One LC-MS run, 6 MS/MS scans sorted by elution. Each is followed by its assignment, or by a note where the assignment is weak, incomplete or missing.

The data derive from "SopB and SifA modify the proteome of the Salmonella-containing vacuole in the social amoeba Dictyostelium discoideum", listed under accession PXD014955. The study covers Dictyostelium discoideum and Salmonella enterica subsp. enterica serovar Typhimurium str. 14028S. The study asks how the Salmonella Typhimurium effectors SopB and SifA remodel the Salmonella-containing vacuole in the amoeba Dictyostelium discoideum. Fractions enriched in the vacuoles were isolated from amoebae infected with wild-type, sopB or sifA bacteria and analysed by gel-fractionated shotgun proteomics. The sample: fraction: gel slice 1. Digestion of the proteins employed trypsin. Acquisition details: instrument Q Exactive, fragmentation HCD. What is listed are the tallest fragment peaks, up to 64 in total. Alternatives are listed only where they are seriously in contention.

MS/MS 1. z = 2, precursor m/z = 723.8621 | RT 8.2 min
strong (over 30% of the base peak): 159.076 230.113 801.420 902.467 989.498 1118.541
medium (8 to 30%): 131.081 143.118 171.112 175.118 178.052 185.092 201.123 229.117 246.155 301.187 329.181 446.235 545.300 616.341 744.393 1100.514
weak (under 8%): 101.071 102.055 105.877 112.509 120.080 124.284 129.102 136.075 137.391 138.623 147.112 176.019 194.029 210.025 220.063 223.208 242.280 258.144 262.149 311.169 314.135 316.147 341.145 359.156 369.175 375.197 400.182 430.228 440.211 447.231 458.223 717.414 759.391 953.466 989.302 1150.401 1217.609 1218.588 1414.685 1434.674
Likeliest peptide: SAAVESTGQAVAEAR
Match probability: 99%
Mods: none; Calculated mass: 1445.7110 Da; Precursor mass error: -1.0 ppm; Explained intensity: 83%; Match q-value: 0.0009
Explained peaks: 101.071 imm. Q, 102.055 imm. E, 131.081 a2, 143.118 internal-AV-CO, 159.076 b2, 171.112 internal-AV, 175.118 y1, 201.123 internal-VE-CO, 229.117 internal-VE, 230.113 b3, 246.155 y2, 301.187 a4, 311.169 b4-H2O, 316.147 internal-VES, 329.181 b4, 375.197 y3, 430.228 a5, 440.211 b5-H2O, 446.235 y4, 458.223 b5, 545.300 y5, 616.341 y6, 744.393 y7, 801.420 y8, 902.467 y9, 989.498 y10, 1118.541 y11, 1217.609 y12

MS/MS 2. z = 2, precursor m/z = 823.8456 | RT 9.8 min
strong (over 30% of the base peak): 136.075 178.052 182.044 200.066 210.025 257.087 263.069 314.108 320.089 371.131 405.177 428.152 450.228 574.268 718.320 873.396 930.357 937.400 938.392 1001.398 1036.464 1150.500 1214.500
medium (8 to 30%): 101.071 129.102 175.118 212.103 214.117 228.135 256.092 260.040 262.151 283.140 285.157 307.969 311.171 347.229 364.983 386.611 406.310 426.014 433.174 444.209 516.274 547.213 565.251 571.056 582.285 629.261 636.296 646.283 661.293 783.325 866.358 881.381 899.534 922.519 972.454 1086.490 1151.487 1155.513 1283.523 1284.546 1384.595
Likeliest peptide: DM[Oxidation]GLNVAMM[Dioxidation]ADSTSR
Match probability: 55%
Other possibilities: DM[Oxidation]GLNVAM[Dioxidation]MADSTSR (prob. 35%)
Too few site-determining ions to place the modification firmly.
Explained peaks (first sequence): 175.118 y1, 256.092 b3-CH4SO, 262.151 y2, 263.069 b2, 320.089 b3, 405.177 a4, 433.174 b4, 450.228 y4, 547.213 b5, 565.251 y5, 582.285 b6-CH4SO, 629.261 b6-NH3, 636.296 y6, 646.283 b6, 930.357 y8, 1001.398 y9, 1214.500 y11, 1384.595 y13

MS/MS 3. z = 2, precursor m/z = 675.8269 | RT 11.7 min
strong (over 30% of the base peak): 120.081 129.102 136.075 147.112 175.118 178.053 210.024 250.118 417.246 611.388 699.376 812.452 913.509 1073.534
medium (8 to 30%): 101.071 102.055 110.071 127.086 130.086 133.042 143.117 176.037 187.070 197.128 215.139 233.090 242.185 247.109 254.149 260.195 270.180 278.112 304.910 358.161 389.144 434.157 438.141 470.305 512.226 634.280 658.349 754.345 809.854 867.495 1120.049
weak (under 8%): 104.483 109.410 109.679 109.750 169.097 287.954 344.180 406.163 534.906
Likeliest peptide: NYC[Carbamidomethyl]TIS[Formyl]NPVVR
Match probability: 85%
Mods: carbamidomethylation on C3 and formylation on S6; Calculated mass: 1349.6398 Da; Precursor mass error: -0.4 ppm; Explained intensity: 46%; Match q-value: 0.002
Explained peaks: 133.042 imm. C(cam), 136.075 imm. Y, 175.118 y1, 197.128 internal-PV, 215.139 internal-TI, 250.118 a2, 278.112 b2, 438.141 b3, 470.305 y4, 699.376 y6, 812.452 y7, 913.509 y8, 1073.534 y9

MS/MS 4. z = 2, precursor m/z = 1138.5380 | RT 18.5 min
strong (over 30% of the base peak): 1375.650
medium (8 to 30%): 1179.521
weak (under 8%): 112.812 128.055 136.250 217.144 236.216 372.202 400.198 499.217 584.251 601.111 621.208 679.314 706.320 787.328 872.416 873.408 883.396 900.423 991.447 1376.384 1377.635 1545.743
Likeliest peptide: WGGVNSEGIPVSTGLDELC[Carbamidomethyl]ER via the M+1 peak
Match probability: 90%
Mods: carbamidomethylation on C19; Calculated mass: 2274.0587 Da; Explained intensity: 83%; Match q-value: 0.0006
Explained peaks: 372.202 a4, 400.198 b4, 584.251 b6-NH3, 679.314 y12-H2O(2+), 706.320 y5, 787.328 b8, 872.416 y16-H2O(2+), 883.396 b9-NH3, 900.423 b9, 991.447 y8, 1179.521 y10, 1375.650 y12, 1545.743 y14

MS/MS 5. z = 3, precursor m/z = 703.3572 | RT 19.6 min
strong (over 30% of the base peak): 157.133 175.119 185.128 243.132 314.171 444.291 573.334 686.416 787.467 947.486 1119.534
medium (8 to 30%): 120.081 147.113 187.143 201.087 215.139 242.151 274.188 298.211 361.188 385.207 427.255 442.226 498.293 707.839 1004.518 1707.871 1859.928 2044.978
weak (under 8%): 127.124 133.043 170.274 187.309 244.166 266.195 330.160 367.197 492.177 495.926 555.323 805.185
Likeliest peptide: ALLEAIQTM[Oxidation]DGC[Carbamidomethyl]TLEGLVR via the M+2 peak
Match probability: 98%
Mods: oxidation on M9 and carbamidomethylation on C12; Calculated mass: 2105.0497 Da; Explained intensity: 84%; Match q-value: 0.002
Explained peaks: 133.043 imm. C(cam), 157.133 a2, 175.119 y1, 185.128 b2, 187.143 internal-TL-CO, 201.087 internal-EA, 215.139 internal-TL, 242.151 internal-IQ, 243.132 internal-LE, 274.188 y2, 298.211 b3, 314.171 internal-LEA, 427.255 b4, 442.226 internal-EAIQ, 444.291 y4, 492.177 internal-QTM[Oxidation]D, 498.293 b5, 555.323 y5-H2O, 573.334 y5, 686.416 y6, 787.467 y7, 947.486 y8, 1004.518 y9, 1119.534 y10

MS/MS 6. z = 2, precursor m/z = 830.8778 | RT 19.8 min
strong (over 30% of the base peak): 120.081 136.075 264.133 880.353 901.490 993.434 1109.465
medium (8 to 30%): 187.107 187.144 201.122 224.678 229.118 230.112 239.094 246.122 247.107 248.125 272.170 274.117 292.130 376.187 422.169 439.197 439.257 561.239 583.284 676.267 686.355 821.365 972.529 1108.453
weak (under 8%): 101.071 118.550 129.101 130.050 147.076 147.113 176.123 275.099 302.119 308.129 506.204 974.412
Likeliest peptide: QYFLDLGFDC[Carbamidomethyl]EPR via the M+1 peak
Match probability: 50%
Other possibilities: QYFIDLGFDC[Carbamidomethyl]EPR via the M+1 peak (prob. 50%)
The I/L forms fit the peaks equally well.
Explained peaks (first sequence): 101.071 a1, 120.081 imm. F, 136.075 imm. Y, 201.122 internal-LD-CO, 229.118 internal-LD, 264.133 a2, 272.170 y2, 274.117 b2-H2O, 275.099 b2-NH3, 292.130 b2, 422.169 b3-NH3, 439.197 b3, 561.239 y4, 676.267 y5, 821.365 prec-H2O(2+), 880.353 y7, 993.434 y8, 1108.453 y9, 1109.465 y9+i